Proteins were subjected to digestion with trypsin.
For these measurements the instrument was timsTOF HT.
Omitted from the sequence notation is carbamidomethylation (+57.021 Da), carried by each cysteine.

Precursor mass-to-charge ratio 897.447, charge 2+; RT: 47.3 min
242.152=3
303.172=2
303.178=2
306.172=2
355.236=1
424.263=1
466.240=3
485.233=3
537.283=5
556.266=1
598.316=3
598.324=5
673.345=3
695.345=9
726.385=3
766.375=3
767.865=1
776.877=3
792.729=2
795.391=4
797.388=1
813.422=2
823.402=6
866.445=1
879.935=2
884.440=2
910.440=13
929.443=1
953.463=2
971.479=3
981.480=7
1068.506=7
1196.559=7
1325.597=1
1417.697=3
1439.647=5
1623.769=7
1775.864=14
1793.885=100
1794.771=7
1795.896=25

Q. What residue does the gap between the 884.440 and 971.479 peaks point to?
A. A residue mass of 87.032, that of serine (S), matches the observed gap of 87.039.

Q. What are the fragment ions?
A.
m/z 303.178: y3 +AGR
m/z 466.240: y4 +Y
m/z 537.283: y5 +A
m/z 695.345: y7 +GT
m/z 766.375: y8 +A
m/z 823.402: y9 +G
m/z 910.440: y10 +S
m/z 981.480: y11 +A
m/z 1068.506: y12 +S
m/z 1196.559: y13 +Q
m/z 1325.597: y14 +E
m/z 1439.647: y15 +N
m/z 776.877: y16++ +I
m/z 1623.769: y17 +A
m/z 242.152: b3 +GIA
m/z 355.236: b4 +I
m/z 598.316: b6 +NE
m/z 726.385: b7 +Q
m/z 813.422: b8 +S
m/z 884.440: b9 +A
m/z 971.479: b10 +S
m/z 767.865: y16-H2O++
m/z 795.391: b8-H2O
m/z 866.445: b9-H2O
m/z 953.463: b10-H2O
m/z 1793.885: precursor
m/z 485.233: int. INEQ

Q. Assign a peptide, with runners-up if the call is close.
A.
1) GIAINEQSASGAGTAYAGR (confident, 99%)

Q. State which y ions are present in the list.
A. y3, y4, y5, y7, y8, y9, y10, y11, y12, y13, y14, y15, y16 and y17.

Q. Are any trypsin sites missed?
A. Zero.